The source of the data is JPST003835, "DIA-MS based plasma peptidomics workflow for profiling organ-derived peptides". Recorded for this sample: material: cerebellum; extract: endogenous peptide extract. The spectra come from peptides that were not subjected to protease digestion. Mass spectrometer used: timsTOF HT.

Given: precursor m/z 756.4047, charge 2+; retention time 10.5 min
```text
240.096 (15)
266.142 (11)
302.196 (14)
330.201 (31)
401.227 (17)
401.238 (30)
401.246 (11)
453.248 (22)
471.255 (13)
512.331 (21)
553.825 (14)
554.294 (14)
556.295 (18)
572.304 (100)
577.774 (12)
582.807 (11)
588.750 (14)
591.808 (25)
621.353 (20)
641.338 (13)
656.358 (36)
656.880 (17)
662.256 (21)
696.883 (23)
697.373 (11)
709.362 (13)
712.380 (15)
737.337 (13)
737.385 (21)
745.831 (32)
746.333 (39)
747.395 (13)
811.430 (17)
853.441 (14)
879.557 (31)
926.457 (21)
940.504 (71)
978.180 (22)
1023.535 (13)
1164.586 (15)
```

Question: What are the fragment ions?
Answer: 330.201 is y3, 401.238 is y4, 453.248 is b5-H2O, 471.255 is b5, 554.294 is b6-H2O, 556.295 is b12(2+), 572.304 is b6, 582.807 is b13-H2O(2+), 591.808 is b13(2+), 656.358 is y14(2+), 696.883 is b15(2+), 712.380 is y15-NH3(2+), 747.395 is p-H2O(2+), 811.430 is b9, 926.457 is b10, 940.504 is y10, 1023.535 is y11-H2O, 1164.586 is b13-H2O

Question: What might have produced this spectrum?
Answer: AEAKATPAADGKAPLT [0.99]